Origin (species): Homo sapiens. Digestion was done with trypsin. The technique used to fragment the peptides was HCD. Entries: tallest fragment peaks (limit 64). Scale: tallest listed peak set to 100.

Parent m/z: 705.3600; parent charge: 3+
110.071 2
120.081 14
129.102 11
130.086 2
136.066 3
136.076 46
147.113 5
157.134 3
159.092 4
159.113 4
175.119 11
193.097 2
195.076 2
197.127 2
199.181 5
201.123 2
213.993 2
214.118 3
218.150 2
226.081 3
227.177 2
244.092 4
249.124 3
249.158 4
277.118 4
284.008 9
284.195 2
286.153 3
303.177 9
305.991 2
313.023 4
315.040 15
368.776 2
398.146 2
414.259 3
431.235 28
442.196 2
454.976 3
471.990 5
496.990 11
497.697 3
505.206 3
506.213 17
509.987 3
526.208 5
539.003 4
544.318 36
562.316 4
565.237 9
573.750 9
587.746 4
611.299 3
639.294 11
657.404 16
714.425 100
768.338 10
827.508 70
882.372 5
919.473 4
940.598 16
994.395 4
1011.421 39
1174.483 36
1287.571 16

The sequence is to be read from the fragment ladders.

A precursor at m/z 705.3600 with charge 3+ means a neutral mass of 2113.058 Da.

y series read C-terminus first; origin at water plus a proton (19.018):
y1 175.119: +156.101 = R
y2 303.177: +128.058 = Q
y3 431.235: +128.058 = Q
y4 544.318: +113.083 = L/I
y5 657.404: +113.086 = L/I
y6 714.425: +57.021 = G
y7 827.508: +113.083 = L/I
y8 940.598: +113.090 = L/I
What is left from the last y ion to MH+: 1173.47 = residues left unassigned

Take a proton (1.007) as the start and read the b series from the N-terminus:
b? 398.146: +397.139 = residues left unassigned
b? 526.208: +128.062 = Q
b? 639.294: +113.086 = L/I
b? 768.338: +129.044 = E
b? 882.372: +114.034 = N
b? 1011.421: +129.049 = E
b? 1174.483: +163.062 = Y
b? 1287.571: +113.088 = L/I

From these steps alone: [gap 397.139]QLENEYLLGLLQQR. L is written for L/I.

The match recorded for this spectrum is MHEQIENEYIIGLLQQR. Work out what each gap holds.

- MHE: calculated 397.142, observed 397.139
The whole peptide comes to 2113.063 Da, against 2113.058 measured.

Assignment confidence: very high, 99%
Explained peaks: 110.071: H immonium, 136.076: Y immonium, 175.119: y1, 199.181: int II-CO, 226.081: int EN-H2O, 227.177: int II, 244.092: int EN, 284.195: int IIG, 286.153: y2-NH3, 303.177: y2, 398.146: b3, 414.259: y7(2+), 431.235: y3, 497.697: b8-NH3(2+), 506.213: b8(2+), 526.208: b4, 544.318: y4, 587.746: b9(2+), 611.299: a5, 639.294: b5, 657.404: y5, 714.425: y6, 768.338: b6, 827.508: y7, 882.372: b7, 940.598: y8, 994.395: b8-NH3, 1011.421: b8, 1174.483: b9, 1287.571: b10